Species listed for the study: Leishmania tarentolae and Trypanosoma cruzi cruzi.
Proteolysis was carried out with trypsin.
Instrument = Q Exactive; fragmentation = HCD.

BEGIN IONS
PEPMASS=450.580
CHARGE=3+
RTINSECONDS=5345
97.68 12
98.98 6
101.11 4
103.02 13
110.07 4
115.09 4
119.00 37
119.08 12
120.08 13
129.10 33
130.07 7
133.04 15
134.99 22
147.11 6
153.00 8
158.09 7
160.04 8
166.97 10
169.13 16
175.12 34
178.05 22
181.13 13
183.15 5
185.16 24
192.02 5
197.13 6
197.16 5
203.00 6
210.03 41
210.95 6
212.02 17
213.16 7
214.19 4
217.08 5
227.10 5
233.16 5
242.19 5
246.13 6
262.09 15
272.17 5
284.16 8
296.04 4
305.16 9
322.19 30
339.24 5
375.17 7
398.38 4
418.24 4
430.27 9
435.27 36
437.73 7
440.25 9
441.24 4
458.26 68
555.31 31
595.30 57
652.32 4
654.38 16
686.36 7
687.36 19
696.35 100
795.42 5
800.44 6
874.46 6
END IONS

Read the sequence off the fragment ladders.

A neutral mass of 1348.718 Da follows from the precursor at m/z 450.580 with charge 3+.

Take water plus a proton (19.018) as the start and read the y series from the C-terminus:
y1 175.12: +156.10 = R
y2 322.19: +147.07 = F
y3 435.27: +113.08 = L/I
y4 595.30: +160.03 = C(+57.02)
y5 696.35: +101.05 = T
y6 795.42: +99.07 = V
MH+ minus the last y ion: 554.31 = a gap, not read here

From a start of one proton (1.007), the b ions read from the N-terminal end:
b2 242.19: +241.18 = maybe K + L/I; order not shown
b4 458.26: +216.07 = maybe D + T, or E + S; order not shown
b5 555.31: +97.05 = P
b6 654.38: +99.07 = V

Partial sequence: [241.18 Da][216.07 Da]PVTC(+57.02)LFR. Leu and Ile weigh the same, so both are written L.

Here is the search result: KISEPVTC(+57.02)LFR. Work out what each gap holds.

241.18: KI, 241.179 by calculation
216.07: SE, 216.075 by calculation
Peptide mass: 1348.717 Da (calculated).

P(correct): 0.99
Peak annotations: 101.11 = a1; 120.08 = F immonium; 133.04 = C(cam) immonium; 158.09 = y1-NH3; 169.13 = PV-CO internal; 175.12 = y1; 197.13 = PV internal; 214.19 = a2; 217.08 = SE internal; 242.19 = b2; 262.09 = TC(+57.02) internal; 305.16 = y2-NH3; 322.19 = y2; 375.17 = TC(+57.02)L internal; 418.24 = y3-NH3; 430.27 = a4; 435.27 = y3; 437.73 = y7-H2O^2+; 440.25 = b4-H2O; 441.24 = b4-NH3; 458.26 = b4; 555.31 = b5; 595.30 = y4; 654.38 = b6; 696.35 = y5; 795.42 = y6; 874.46 = y7-H2O